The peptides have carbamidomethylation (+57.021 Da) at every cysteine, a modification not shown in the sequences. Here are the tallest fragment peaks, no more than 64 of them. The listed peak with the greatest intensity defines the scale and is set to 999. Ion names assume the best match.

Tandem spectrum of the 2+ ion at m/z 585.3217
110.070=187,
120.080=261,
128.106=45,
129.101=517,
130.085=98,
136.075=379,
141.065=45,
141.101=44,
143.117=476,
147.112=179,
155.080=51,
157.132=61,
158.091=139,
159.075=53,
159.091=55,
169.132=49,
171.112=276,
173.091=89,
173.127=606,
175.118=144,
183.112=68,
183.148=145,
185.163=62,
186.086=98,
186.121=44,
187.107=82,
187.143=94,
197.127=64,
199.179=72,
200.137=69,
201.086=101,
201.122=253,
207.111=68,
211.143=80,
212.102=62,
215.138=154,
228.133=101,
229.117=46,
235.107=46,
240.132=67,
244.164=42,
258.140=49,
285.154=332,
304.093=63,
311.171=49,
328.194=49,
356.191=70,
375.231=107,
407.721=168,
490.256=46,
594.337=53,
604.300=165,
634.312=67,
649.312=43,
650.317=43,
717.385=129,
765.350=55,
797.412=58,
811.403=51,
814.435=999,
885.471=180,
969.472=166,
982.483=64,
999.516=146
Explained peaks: 143.117 (a2) | 158.091 (y1-NH3) | 171.112 (b2) | 173.127 (internal-LS-CO) | 175.118 (y1) | 183.112 (internal-LS-H2O) | 183.148 (internal-PI-CO) | 186.086 (internal-NA) | 200.137 (internal-LN-CO) | 201.122 (internal-LS) | 211.143 (internal-PI) | 228.133 (internal-LN) | 229.117 (internal-DL) | 285.154 (b3) | 328.194 (a4) | 356.191 (b4) | 375.231 (y3) | 407.721 (y7++) | 490.256 (y4) | 604.300 (y5) | 717.385 (y6) | 797.412 (y7-NH3) | 814.435 (y7) | 885.471 (y8) | 982.483 (y9-NH3) | 999.516 (y9)
Best hit: GLNAPINDLSR [very likely]
Modified residues: none | Elemental formula: C49H84N16O17 | Calculated mass: 1168.6200 Da | Neutral mass: 1168.629 Da | Specificity: one end was not made by the enzyme | Residues the ladder does not order: G1-L2, L9-S10

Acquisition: Conditions of this sample: organism: human gut metagenome; material: feces (ex vivo cultured gut microbiota). Digest: trypsin. Mass spectrometer Orbitrap Exploris 480, fragmentation HCD.